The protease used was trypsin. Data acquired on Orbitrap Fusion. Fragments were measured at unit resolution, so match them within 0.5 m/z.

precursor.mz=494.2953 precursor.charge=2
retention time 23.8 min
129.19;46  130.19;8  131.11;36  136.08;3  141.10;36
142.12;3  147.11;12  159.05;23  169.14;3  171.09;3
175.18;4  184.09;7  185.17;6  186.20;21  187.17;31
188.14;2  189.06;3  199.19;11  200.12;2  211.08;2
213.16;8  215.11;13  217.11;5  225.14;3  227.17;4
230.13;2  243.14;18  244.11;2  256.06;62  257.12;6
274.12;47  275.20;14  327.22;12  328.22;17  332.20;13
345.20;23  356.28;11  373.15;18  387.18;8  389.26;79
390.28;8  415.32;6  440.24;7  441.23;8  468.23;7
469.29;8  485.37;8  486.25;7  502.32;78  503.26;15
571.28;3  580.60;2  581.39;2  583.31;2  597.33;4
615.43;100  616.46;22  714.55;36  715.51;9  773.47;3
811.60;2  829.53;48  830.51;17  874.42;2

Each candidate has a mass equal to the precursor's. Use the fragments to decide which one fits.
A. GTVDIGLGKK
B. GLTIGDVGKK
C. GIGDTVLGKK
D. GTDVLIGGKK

Choice D, GTDVLIGGKK. How many b and y ions does each candidate match? 10 for A, 5 for B, 4 for C and 13 for D.

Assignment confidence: 99%
Assignments: 147.11 = y1, 275.20 = y2, 332.20 = y3, 389.26 = y4, 502.32 = y5, 615.43 = y6, 714.55 = y7, 829.53 = y8, 415.32 = y8++, 159.05 = b2, 274.12 = b3, 373.15 = b4, 129.19 = y1-H2O, 811.60 = y8-H2O, 141.10 = b2-H2O, 256.06 = b3-H2O, 468.23 = b5-H2O, 131.11 = a2, 345.20 = a4, 485.37 = parent-H2O++, 390.28 = y4 isotope, 503.26 = y5 isotope, 616.46 = y6 isotope, 715.51 = y7 isotope, 830.51 = y8 isotope